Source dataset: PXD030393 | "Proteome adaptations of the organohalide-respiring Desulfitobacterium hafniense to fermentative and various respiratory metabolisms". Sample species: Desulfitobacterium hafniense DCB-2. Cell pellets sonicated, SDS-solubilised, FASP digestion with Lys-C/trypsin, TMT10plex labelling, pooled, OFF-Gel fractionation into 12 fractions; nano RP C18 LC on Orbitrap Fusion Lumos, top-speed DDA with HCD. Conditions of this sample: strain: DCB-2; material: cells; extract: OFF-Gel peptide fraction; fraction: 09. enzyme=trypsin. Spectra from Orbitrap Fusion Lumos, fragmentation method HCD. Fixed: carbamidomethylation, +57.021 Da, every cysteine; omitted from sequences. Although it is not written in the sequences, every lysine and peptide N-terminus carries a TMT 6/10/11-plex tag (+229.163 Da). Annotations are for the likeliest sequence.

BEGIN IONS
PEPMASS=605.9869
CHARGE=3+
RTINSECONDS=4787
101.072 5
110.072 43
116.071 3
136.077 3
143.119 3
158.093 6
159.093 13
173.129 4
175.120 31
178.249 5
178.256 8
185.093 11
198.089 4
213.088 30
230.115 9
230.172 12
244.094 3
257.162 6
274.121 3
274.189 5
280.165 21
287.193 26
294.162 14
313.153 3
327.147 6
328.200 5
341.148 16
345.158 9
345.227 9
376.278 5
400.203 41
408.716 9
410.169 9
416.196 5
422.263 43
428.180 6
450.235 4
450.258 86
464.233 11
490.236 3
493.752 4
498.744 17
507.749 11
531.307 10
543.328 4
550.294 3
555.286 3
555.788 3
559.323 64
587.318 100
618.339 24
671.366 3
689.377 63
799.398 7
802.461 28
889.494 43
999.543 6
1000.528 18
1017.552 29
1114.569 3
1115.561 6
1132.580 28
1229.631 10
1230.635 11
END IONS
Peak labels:
b3 587.318
b2 450.258
a3 559.323
y6 689.377
imm(H) 110.072
a2 422.263
y8 889.494
b5²⁺ 400.203
y1 175.120
PD internal 213.088
y9 1017.552
y10 1132.580
y7 802.461
b1 287.193
y5 618.339
y9-NH3 1000.528
b7-H2O²⁺ 498.744
PDQ internal 341.148
b3²⁺ 294.162
imm(W) 159.093
intact tag 230.172
b6²⁺ 464.233
PD-CO internal 185.093
y11 M+1 1230.635
b7²⁺ 507.749
y11 1229.631
y4 531.307
y3 345.227
ASW internal 345.158
b5 799.398
ASW-H2O internal 327.147
y2-NH3 257.162
PDQS internal 428.180
y1-NH3 158.093
y10-NH3 1115.561
y9-H2O 999.543
ASWA internal 416.196
y2 274.189
y3-NH3 328.200
imm(Q) 101.072
SW internal 274.121
DQ internal 244.094
b8-H2O²⁺ M+1 555.788
imm(Y) 136.077
y6-H2O 671.366
y10-H2O 1114.569
b8-H2O²⁺ 555.286
Peptide call: GYHPDQSIASWAVR (99%)
Modified residues: only the fixed ones
Molecular formula: C79[13C]4H123N22[15N]O23
Calculated monoisotopic mass: 1814.9267 Da
Mass error: +6.7 ppm
Explained intensity: 90%
Bond coverage: 13 of 13
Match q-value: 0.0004
Protein's organism: Desulfitobacterium hafniense
Measured neutral mass: 1814.939 Da
Order not fixed by the main ion series: none